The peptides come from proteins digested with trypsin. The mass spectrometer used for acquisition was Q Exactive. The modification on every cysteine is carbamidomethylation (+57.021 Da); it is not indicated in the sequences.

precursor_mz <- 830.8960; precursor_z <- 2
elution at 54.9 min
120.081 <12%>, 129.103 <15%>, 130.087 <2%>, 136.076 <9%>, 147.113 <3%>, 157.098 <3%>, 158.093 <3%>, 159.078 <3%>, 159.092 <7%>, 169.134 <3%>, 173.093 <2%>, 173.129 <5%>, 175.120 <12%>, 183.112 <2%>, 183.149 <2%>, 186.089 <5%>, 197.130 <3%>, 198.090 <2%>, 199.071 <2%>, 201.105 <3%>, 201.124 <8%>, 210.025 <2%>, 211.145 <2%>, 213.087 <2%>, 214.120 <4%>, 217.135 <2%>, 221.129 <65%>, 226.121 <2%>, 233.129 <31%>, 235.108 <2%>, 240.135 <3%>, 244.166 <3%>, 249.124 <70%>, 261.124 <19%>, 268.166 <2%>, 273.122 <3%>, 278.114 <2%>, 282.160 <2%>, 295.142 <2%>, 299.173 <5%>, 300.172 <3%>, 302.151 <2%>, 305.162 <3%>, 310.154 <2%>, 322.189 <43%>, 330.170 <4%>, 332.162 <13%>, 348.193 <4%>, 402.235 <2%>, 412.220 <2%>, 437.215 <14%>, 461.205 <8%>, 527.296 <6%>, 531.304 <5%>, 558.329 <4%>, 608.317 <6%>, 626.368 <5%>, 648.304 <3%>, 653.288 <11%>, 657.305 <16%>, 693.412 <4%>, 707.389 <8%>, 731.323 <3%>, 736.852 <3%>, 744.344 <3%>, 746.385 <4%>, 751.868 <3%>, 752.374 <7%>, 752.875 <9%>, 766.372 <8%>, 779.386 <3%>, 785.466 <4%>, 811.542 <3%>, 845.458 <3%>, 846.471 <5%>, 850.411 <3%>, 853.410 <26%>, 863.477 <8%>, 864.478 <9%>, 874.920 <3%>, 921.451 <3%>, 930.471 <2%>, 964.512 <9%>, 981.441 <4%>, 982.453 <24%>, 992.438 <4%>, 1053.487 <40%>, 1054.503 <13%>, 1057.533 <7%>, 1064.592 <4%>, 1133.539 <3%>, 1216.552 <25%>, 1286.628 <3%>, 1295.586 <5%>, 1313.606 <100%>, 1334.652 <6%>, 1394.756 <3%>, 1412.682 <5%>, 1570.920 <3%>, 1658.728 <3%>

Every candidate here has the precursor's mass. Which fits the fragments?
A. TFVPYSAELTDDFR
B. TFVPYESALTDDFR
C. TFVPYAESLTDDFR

C fits best.

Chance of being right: 99%
Assignments:
1313.61: y11
249.12: b2
221.13: a2
322.19: y2
1053.49: y9
233.13: int. PY-CO
853.41: y7
1216.55: y10
982.45: y8
261.12: int. PY
657.31: y11^2
437.22: y3
332.16: int. PYA
175.12: y1
120.08: imm. F
653.29: y5
136.08: imm. Y
461.21: int. PYAE
766.37: y6
608.32: b5
1412.68: y12
1295.59: y11-H2O
348.19: b3
158.09: y1-NH3
648.30: y11-H2O^2
197.13: int. VP
169.13: int. VP-CO
305.16: y2-NH3
235.11: int. YA
Another precursor seems to contribute: SLELWQNLPPNHPDVPEFPTR [z=3] - b2 201.12, b3 330.17, y6 746.39, y7 845.46, y9 1057.53